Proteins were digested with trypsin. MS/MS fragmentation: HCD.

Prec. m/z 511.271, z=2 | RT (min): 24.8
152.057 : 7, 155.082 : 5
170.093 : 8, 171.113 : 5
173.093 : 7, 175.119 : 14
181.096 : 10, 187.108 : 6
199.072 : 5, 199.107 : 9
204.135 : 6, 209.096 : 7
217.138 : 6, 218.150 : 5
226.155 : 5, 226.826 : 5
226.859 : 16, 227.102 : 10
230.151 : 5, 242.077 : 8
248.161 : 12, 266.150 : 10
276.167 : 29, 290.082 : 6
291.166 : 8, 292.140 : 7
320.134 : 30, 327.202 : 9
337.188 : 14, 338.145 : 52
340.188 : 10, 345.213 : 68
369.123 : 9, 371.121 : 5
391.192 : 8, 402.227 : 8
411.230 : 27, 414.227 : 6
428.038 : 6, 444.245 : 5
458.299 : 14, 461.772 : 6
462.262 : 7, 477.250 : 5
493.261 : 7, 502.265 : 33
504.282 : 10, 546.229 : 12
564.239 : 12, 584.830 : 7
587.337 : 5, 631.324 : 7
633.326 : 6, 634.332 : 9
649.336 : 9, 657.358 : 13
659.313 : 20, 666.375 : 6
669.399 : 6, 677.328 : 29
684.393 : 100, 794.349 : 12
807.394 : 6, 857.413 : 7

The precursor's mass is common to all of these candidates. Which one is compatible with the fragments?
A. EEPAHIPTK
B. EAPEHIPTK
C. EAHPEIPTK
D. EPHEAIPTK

Candidate C: EAHPEIPTK. The b and y ion matches total 5 for A, 6 for B, 9 for C and 6 for D.

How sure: near certain, 99%
Peak labels: 684.393 (y6), 345.213 (y3), 338.145 (b3), 502.265 (precursor-H2O^2), 320.134 (b3-H2O), 677.328 (b6), 411.230 (y7^2), 659.313 (b6-H2O), 458.299 (y4), 248.161 (y2), 564.239 (b5), 546.229 (b5-H2O), 340.188 (internal PEI), 227.102 (internal PE), 181.096 (internal PT-H2O), 327.202 (y3-H2O), 199.107 (internal PT), 402.227 (y7-H2O^2), 209.096 (b4-H2O^2), 857.413 (b8-H2O), 173.093 (a2), 666.375 (y6-H2O), 171.113 (internal PT-CO), 230.151 (y2-H2O), 587.337 (y5)